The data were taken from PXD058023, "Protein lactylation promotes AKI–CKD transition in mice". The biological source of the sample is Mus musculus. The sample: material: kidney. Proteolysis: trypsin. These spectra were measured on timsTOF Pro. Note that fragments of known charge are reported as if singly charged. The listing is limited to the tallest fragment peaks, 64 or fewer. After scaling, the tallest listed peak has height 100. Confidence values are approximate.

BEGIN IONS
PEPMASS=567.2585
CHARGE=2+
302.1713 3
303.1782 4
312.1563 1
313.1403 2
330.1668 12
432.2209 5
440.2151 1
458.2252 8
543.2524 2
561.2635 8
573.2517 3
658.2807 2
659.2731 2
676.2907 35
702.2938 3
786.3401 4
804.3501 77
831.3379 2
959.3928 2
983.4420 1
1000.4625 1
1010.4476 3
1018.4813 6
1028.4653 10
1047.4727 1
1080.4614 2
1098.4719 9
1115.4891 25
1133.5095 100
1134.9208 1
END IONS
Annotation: 303.18 y2 +QR, 432.22 y3 +E, 561.26 y4 +E, 676.29 y5 +D, 804.35 y6 +Q, 1018.48 y7 +K[hydroxyisobutyryl], 330.17 b2 +DK[hydroxyisobutyryl], 458.23 b3 +Q, 573.25 b4 +D, 702.29 b5 +E, 831.34 b6 +E, 959.39 b7 +Q, 543.25 y4-18, 658.28 y5-18, 786.34 y6-18, 1000.46 y7-18, 312.16 b2-18, 313.14 b2-17, 440.22 b3-18, 302.17 a2, 1133.51 prec
Best candidate: DK[hydroxyisobutyryl]QDEEQR (fairly high)
Monoisotopic mass: 1132.4996 Da; Matched intensity: 84%; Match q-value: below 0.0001; Source protein: Calreticulin (Calr, P14211); Order not shown by the fragments: none